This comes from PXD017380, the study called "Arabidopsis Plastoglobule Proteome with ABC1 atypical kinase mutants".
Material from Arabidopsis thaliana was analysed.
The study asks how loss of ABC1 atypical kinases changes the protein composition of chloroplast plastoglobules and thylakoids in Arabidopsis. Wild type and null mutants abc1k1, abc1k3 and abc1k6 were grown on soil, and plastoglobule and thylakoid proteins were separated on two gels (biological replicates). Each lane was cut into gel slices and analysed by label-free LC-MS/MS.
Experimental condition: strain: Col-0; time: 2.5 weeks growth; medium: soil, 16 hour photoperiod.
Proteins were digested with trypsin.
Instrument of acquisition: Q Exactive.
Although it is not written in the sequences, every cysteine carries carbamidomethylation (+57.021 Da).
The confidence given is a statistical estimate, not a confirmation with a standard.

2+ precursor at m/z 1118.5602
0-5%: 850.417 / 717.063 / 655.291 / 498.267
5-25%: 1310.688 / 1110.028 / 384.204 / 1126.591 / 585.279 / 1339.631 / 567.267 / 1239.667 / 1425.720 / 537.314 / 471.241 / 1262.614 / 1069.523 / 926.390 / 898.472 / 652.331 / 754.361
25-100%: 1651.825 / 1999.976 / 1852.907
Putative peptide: VHFSNPEDAIEVFVDGYAVK
Match confidence: very likely
Runners-up: none in contention
Modified residues: none | Chemical formula: C103H150N24O32 | Monoisotopic mass: 2235.0848 Da | Precursor error: +9.4 ppm | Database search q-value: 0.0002
Fragment annotation: 652.331 -> y6 | 898.472 -> y8 | 1126.591 -> y10 | 1239.667 -> y11 | 1310.688 -> y12 | 1425.720 -> y13 | 1651.825 -> y15 | 1852.907 -> y17 | 1999.976 -> y18 | 384.204 -> b3 | 471.241 -> b4 | 585.279 -> b5 | 926.390 -> b8 | 850.417 -> b15++ | 567.267 -> b5-H2O | 1110.028 -> precursor-NH3++ | 655.291 -> int. PEDAIE